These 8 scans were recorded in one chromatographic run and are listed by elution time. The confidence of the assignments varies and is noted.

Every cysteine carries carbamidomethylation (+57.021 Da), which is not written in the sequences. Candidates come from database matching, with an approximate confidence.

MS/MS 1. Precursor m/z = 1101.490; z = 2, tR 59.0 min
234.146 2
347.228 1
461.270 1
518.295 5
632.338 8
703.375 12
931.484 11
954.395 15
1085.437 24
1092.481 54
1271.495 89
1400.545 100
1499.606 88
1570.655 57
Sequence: [-17.0265]-QAQQDRDEMADEVANGNLSK (secure, 99%)
Mods: cyclisation to pyroglutamate on the N-terminus; Chemical formula: C87H140N28O37S; Matched intensity: 100%; Bonds covered: 10 of 19; Protein match: Myosin-14 (MYH14, Q7Z406); Observed mass: 2200.965 Da
Fragment assignments: 234.146 y2, 347.228 y3, 461.270 y4, 518.295 y5, 632.338 y6, 703.375 y7, 931.484 y9, 954.395 b8, 1085.437 b9, 1092.481 precursor-H2O²⁺, 1271.495 b11, 1400.545 b12, 1499.606 b13, 1570.655 b14

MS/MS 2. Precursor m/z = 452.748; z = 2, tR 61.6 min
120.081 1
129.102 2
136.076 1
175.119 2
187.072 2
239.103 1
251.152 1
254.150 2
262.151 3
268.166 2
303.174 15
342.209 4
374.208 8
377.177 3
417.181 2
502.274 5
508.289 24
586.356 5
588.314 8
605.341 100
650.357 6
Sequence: EGIPGLYR (favoured, 80%)
Observed mass: 903.481 Da
Fragment assignments: 136.076 Imm-Y, 175.119 y1, 187.072 b2, 268.166 int(GIP), 303.174 y5²⁺, 508.289 y4, 588.314 y5-NH3, 605.341 y5

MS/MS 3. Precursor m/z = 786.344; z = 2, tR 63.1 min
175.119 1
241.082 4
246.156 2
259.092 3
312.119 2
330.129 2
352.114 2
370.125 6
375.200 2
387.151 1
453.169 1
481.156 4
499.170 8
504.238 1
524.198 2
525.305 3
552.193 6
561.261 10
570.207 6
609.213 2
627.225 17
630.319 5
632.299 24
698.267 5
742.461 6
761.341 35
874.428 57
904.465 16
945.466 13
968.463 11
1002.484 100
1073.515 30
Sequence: [-17.0265]-QEEEAGALEAGEEAR (secure, 99%)
Mods: cyclisation to pyroglutamate on the N-terminus; Chemical formula: C63H98N18O29; Matched intensity: 89%; Bonds covered: 13 of 14; Protein match: Myosin-14 (MYH14, Q7Z406); Observed mass: 1570.673 Da
Fragment assignments: 175.119 y1, 241.082 b2, 246.156 y2, 259.092 int(EE), 312.119 int(EEA-H2O), 330.129 int(EEA), 352.114 b3-H2O, 370.125 b3, 375.200 y3, 387.151 int(EEAG), 481.156 b4-H2O, 499.170 b4, 504.238 y4, 552.193 b5-H2O, 561.261 y5, 570.207 b5, 609.213 b6-H2O, 627.225 b6, 632.299 y6, 698.267 b7, 761.341 y7, 874.428 y8, 945.466 y9, 1002.484 y10, 1073.515 y11

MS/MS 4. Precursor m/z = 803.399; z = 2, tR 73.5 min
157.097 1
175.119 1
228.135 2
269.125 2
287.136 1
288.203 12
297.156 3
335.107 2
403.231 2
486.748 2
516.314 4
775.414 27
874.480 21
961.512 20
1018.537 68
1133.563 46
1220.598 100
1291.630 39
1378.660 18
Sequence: VGASASDGSVCVLDLR (secure, 99%)
Mods: only the fixed ones; Chemical formula: C65H112N20O25S; Matched intensity: 98%; Bonds covered: 13 of 15; Observed mass: 1604.783 Da
Fragment assignments: 157.097 b2, 175.119 y1, 228.135 b3, 287.136 int(GASA), 288.203 y2, 297.156 b4-H2O, 403.231 y3, 516.314 y4, 775.414 y6, 874.480 y7, 961.512 y8, 1018.537 y9, 1133.563 y10, 1220.598 y11, 1291.630 y12, 1378.660 y13

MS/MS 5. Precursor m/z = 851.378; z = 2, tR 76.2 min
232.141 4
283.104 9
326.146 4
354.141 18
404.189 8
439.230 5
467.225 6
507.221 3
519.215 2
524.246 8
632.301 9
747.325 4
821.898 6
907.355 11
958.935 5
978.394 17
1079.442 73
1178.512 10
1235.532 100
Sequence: [-17.0265]-QGNAIGVTACDIDGDGR (secure, 99%)
Mods: cyclisation to pyroglutamate on the N-terminus; Chemical formula: C67H108N22O28S; Matched intensity: 97%; Bonds covered: 12 of 16; Protein match: Cartilage acidic protein 1 (CRTAC1, Q9NQ79); Observed mass: 1700.741 Da
Fragment assignments: 232.141 y2, 283.104 b3, 326.146 a4, 354.141 b4, 404.189 y4, 439.230 a5, 467.225 b5, 507.221 b6-NH3, 519.215 y5, 524.246 b6, 632.301 y6, 747.325 y7, 907.355 y8, 978.394 y9, 1079.442 y10, 1178.512 y11, 1235.532 y12

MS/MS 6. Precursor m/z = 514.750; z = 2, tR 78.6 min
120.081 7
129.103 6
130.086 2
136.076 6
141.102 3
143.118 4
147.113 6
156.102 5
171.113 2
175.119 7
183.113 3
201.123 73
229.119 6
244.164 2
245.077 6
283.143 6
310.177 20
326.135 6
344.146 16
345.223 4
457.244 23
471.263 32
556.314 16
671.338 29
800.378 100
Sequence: DIEDVFYK (secure, 99%)
Mods: none; Chemical formula: C48H69N9O16; Matched intensity: 82%; Bonds covered: 6 of 7; Protein match: Serine/arginine-rich splicing factor 1 (SRSF1, Q07955); Observed mass: 1027.485 Da
Fragment assignments: 120.081 Imm-F, 129.103 y1-H2O, 130.086 y1-NH3, 136.076 Imm-Y, 147.113 y1, 201.123 a2, 229.119 b2, 245.077 int(ED), 310.177 y2, 326.135 int(EDV-H2O), 344.146 int(EDV), 457.244 y3, 556.314 y4, 671.338 y5, 800.378 y6

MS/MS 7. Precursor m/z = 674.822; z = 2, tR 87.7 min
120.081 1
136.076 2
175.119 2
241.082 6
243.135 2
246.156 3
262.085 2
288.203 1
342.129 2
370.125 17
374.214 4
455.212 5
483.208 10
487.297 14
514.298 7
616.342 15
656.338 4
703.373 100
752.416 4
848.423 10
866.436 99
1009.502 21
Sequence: [-17.0265]-QEELYSELQAR (secure, 99%)
Mods: cyclisation to pyroglutamate on the N-terminus; Chemical formula: C58H89N15O22; Matched intensity: 88%; Bonds covered: 9 of 10; Protein match: Plectin (PLEC, Q15149); Observed mass: 1347.629 Da
Fragment assignments: 136.076 Imm-Y, 175.119 y1, 241.082 b2, 243.135 int(EL), 246.156 y2, 342.129 a3, 370.125 b3, 374.214 y3, 455.212 a4, 483.208 b4, 487.297 y4, 616.342 y5, 703.373 y6, 848.423 y7-H2O, 866.436 y7

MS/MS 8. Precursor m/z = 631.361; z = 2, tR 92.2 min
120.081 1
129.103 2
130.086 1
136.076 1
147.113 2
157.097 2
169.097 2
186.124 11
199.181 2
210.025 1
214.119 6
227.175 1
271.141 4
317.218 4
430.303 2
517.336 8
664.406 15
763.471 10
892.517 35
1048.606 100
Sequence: NVGVEVFSLGIK (secure, 99%)
Mods: none; Chemical formula: C58H96N14O17; Matched intensity: 96%; Bonds covered: 9 of 11; Protein match: Collagen alpha-1(XII) chain (COL12A1, Q99715); Observed mass: 1260.707 Da
Fragment assignments: 120.081 Imm-F, 129.103 y1-H2O, 130.086 y1-NH3, 147.113 y1, 157.097 int(VG), 186.124 a2, 214.119 b2, 271.141 b3, 317.218 y3, 430.303 y4, 517.336 y5, 664.406 y6, 763.471 y7, 892.517 y8, 1048.606 y10

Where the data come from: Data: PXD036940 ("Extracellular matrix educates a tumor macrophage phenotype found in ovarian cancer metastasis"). The sample was obtained from Homo sapiens. Sample details: clinical group: ovarian cancer metastasis; extract: ECM enrichment, urea solubilization, trypsin digest. Proteins were subjected to digestion with trypsin. Instrument used: Q Exactive.